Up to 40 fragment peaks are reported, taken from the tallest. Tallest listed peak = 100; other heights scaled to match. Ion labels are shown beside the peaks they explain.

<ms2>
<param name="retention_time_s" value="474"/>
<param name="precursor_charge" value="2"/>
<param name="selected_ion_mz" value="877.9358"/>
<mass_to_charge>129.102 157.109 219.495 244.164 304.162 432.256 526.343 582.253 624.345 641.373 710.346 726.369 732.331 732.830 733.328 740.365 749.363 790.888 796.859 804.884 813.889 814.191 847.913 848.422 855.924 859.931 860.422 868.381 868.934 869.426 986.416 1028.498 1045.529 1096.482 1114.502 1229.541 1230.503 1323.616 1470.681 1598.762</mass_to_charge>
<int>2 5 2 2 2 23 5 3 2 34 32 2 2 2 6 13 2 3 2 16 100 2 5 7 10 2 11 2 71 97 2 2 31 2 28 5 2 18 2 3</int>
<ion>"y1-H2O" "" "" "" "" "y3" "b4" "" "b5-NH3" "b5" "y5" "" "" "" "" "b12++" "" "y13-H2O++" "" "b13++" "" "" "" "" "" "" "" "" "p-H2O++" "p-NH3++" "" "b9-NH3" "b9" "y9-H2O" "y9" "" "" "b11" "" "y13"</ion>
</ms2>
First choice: RQIKDTTSDYDREK (almost certain)
Modifications: none | Chemical formula: C72H119N23O28 | Monoisotopic mass: 1753.8595 Da | Mass error: -1.4 ppm | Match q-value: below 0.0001 | Organism: Akkermansia muciniphila | Precursor neutral mass: 1753.857 Da | Stretches of unproven order: Q2-K4, T6-D9, Y10-D11

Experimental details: Taxon: Akkermansia muciniphila ATCC BAA-835. The protease used was trypsin. The measurements used Orbitrap Exploris 480 as the mass spectrometer and HCD for fragmentation.